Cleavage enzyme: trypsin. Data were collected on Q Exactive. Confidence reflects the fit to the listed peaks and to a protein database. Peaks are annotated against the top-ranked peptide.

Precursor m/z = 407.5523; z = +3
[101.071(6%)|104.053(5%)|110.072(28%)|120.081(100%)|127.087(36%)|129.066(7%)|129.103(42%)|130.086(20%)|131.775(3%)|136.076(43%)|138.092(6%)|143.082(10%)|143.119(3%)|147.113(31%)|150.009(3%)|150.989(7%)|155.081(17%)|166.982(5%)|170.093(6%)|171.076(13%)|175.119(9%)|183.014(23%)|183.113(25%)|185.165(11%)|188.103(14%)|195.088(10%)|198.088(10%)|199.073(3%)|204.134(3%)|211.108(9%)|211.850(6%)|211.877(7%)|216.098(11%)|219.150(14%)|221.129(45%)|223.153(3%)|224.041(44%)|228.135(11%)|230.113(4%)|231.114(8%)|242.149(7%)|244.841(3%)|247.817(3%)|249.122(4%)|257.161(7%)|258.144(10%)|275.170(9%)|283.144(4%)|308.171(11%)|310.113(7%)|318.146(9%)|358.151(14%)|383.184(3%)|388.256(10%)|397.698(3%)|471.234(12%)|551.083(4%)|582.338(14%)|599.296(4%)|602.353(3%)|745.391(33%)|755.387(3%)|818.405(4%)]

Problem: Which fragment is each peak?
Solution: 101.071 -> Imm-Q, 110.072 -> Imm-H, 120.081 -> Imm-F, 129.103 -> y1-H2O, 130.086 -> y1-NH3, 136.076 -> Imm-Y, 138.092 -> y2++, 147.113 -> y1, 211.108 -> b2-NH3, 228.135 -> b2, 257.161 -> y2-H2O, 258.144 -> y2-NH3, 275.170 -> y2, 308.171 -> internal-GHL, 358.151 -> internal-YGH, 388.256 -> y3, 471.234 -> internal-YGHL, 582.338 -> y5, 745.391 -> y6

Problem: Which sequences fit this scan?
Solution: LNTFYGHLQK
Match confidence: 0.99

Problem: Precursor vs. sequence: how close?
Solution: Taking 407.5523 as the calculated m/z, the error equals +0.1 ppm.